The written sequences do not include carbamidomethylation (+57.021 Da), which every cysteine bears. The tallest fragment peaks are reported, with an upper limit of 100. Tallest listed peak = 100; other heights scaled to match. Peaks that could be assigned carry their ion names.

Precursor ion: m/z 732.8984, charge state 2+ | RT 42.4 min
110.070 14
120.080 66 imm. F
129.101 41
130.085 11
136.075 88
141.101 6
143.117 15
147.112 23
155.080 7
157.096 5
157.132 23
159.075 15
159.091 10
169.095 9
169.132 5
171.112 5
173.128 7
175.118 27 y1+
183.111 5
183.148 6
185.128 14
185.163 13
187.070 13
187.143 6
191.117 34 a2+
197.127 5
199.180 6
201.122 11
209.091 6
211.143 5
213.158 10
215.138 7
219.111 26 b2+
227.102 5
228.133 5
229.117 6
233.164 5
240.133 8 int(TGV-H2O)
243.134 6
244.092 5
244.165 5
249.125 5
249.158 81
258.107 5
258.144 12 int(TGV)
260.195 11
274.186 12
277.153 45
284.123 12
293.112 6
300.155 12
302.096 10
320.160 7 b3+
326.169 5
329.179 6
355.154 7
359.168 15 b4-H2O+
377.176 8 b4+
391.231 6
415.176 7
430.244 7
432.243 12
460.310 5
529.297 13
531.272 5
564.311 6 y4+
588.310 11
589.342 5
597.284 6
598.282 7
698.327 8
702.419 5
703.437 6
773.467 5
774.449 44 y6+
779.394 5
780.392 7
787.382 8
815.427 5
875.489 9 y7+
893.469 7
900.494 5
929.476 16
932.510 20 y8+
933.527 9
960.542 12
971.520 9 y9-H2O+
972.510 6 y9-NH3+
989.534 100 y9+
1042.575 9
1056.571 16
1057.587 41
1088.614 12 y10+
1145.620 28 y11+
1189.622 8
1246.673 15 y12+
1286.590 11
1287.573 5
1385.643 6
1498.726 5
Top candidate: AFTGVGGTPLFIER (prob. 0.99)
Precursor mass error: +3.4 ppm; Share of listed intensity explained: 33%; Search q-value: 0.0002; Residues the ladder does not order: A1-F2, P9-L10, F11-E13

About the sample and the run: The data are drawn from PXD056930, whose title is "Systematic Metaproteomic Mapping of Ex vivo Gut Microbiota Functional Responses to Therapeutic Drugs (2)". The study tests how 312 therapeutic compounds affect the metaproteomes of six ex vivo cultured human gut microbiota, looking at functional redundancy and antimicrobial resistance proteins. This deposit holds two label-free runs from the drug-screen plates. Sample conditions: organism: human gut metagenome; material: feces (ex vivo cultured gut microbiota). The proteins were cleaved with trypsin. Mass spectrometer Orbitrap Exploris 480, fragmentation HCD.